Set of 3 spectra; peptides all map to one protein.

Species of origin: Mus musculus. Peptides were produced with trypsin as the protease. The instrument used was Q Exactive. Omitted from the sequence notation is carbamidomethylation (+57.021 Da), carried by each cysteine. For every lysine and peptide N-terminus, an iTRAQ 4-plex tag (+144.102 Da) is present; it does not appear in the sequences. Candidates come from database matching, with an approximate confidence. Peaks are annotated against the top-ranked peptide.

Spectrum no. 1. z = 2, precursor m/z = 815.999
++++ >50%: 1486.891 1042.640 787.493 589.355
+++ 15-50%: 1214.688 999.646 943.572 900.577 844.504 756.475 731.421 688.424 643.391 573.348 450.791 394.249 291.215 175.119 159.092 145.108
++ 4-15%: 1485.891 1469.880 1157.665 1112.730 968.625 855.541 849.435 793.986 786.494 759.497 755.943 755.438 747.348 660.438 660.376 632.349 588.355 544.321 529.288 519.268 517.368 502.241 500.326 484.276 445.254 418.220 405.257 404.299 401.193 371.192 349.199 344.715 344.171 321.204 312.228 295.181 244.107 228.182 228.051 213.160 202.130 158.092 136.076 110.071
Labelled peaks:
y(1): 175.119
y(3): 418.220
y(4): 519.268
y(5): 632.349
y(6): 731.421
y(7): 844.504
y(8): 943.572
y(9): 1042.640
y(10): 1157.665
y(11): 1214.688
b(3): 589.355
b(4): 688.424
b(5): 787.493
b(6): 900.577
b(6) 2+: 450.791
b(7): 999.646
b(7) 2+: 500.326
b(8): 1112.730
y(1)-NH3: 158.092
y(2)-NH3: 344.171
y(3)-NH3: 401.193
y(4)-NH3: 502.241
a(5): 759.497
internal VI: 213.160
internal GW: 244.107
internal VVI: 312.228
internal GDVV: 371.192
imm(W): 159.092
cleaved tag: 145.108
Matches:
#1 KGDVVIVLTGWR - confident, 99%

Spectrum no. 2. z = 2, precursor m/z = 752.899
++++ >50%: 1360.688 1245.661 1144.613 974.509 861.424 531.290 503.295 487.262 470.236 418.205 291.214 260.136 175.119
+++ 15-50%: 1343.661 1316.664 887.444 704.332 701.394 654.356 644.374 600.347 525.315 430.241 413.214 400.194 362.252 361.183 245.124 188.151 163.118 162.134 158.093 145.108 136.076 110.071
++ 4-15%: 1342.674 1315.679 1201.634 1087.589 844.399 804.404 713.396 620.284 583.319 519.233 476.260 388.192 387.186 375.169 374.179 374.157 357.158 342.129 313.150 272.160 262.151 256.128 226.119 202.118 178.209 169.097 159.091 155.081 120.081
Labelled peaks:
y(1): 175.119
y(2): 262.151
y(4): 430.241
y(5): 487.262
y(6): 600.347
y(7): 701.394
y(8): 861.424
y(9): 974.509
y(10): 1087.589
y(11): 1144.613
y(12): 1245.661
b(1): 260.136
b(2): 361.183
b(3): 418.205
b(4): 531.290
b(5): 644.374
b(6): 804.404
y(1)-NH3: 158.093
y(2)-NH3: 245.124
y(4)-NH3: 413.214
y(5)-NH3: 470.236
y(6)-NH3: 583.319
y(8)-NH3: 844.399
b(3)-H2O: 400.194
b(7)-H2O: 887.444
a(4): 503.295
internal GP: 155.081
internal PA: 169.097
internal GPA: 226.119
internal PAS: 256.128
internal TGI: 272.160
internal GPAS: 313.150
internal ICT-H2O: 357.158
internal ICT: 375.169
cleaved tag: 145.108
Matches:
#1 N(+0.98)TGIICTIGPASR - confident, 99%

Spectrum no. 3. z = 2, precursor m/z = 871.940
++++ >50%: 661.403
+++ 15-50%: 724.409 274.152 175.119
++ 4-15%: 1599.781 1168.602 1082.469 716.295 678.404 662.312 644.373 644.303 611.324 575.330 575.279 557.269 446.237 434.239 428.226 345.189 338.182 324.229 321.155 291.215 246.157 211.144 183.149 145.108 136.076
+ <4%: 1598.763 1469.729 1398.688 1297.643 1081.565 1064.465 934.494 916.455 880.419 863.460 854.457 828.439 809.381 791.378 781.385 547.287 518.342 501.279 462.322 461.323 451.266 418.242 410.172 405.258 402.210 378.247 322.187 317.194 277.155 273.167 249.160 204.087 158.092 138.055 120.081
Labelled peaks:
y(1): 175.119
y(2): 338.182
y(3): 451.266
y(5): 661.403
y(7): 863.460
y(8): 934.494
y(9): 1081.565
y(10): 1168.602
y(11): 1297.643
y(12): 1398.688
y(13): 1469.729
b(1): 274.152
b(2): 345.189
b(3): 446.237
b(4): 575.279
b(5): 662.312
b(6): 809.381
b(7): 880.419
b(9): 1082.469
y(1)-NH3: 158.092
y(2)-NH3: 321.155
y(3)-NH3: 434.239
y(5)-NH3: 644.373
b(3)-H2O: 428.226
b(4)-H2O: 557.269
b(5)-H2O: 644.303
b(9)-H2O: 1064.465
a(1): 246.157
a(2): 317.194
a(3): 418.242
a(4): 547.287
a(6): 781.385
internal PI-CO: 183.149
internal PI: 211.144
internal LY-CO: 249.160
internal LY: 277.155
internal PIL: 324.229
imm(F): 120.081
imm(Y): 136.076
cleaved tag: 145.108
Matches:
#1 EATESFASDPILYR - confident, 99%

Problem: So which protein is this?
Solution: Pyruvate kinase PKM (Pkm, P52480).

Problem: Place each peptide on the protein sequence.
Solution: NTGIICTIGPASR (44-56), EATESFASDPILYR (93-106), KGDVVIVLTGWR (505-516).

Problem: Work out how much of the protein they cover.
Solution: 39 of 531 amino acid residues (7%).